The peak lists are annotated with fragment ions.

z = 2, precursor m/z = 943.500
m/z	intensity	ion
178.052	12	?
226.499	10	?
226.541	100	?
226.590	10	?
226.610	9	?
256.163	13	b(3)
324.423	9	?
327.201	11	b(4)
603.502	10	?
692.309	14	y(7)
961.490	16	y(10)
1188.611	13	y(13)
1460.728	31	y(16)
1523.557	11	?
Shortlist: {"LAAAVSNAGGLGVIGSGAMNR": "90%"}
Chemical formula: C78H136N26O26S; Theoretical neutral mass: 1884.9840 Da; Intensity explained: 36%; Backbone bonds with an ion: 6 of 20; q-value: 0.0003; Residues whose order the peaks leave open: L1-A3, S6-A8, G9-L11, G12-I14, G15-R21

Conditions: Recorded for this sample: organism: Fervidobacterium sp; strain: DSM 21710; genome: CP126500. The peptides result from digestion with trypsin. Mass spectrometer used: Orbitrap Exploris 480.